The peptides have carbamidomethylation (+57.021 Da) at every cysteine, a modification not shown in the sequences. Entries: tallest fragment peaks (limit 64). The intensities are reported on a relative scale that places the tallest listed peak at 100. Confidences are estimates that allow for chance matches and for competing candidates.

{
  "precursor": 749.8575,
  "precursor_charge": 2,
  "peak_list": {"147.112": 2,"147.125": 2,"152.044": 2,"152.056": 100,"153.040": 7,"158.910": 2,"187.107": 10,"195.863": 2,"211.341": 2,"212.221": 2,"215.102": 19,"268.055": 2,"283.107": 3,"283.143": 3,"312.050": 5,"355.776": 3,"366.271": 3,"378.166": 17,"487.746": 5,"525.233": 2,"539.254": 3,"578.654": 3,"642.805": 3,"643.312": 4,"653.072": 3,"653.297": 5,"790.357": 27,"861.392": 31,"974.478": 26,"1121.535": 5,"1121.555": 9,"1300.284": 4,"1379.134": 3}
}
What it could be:
1) DVYFLAHNSNYR - almost certain
PTMs: none
Calculated monoisotopic mass: 1497.7001 Da
Explained intensity: 51%
Cleavages seen: 7 of 11
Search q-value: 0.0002
Neutral mass: 1497.700 Da
Stretches of unproven order: D1-V2, S9-R12
What each peak is: a2 at 187.107; b2 at 215.102; b3 at 378.166; y8^2 at 487.746; b4 at 525.233; y4 at 539.254; y10^2 at 642.805; y10^2 13C at 643.312; y5 at 653.297; y6 at 790.357; y7 at 861.392; y8 at 974.478; y9 at 1121.555

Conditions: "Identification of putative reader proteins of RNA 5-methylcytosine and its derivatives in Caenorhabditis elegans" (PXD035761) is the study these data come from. Taxonomy: Caenorhabditis elegans. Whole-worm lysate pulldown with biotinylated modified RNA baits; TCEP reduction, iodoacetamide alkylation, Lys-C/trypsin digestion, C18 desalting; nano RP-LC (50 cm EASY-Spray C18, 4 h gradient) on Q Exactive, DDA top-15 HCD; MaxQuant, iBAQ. The sample: material: whole worm lysate, RNA bait pulldown; time: gravid adult; medium: NGM plates with E. coli HB101. The enzyme used for digestion was trypsin. The instrument used was Q Exactive. Fragment peaks have been charge-reduced to 1+ wherever their charge could be determined.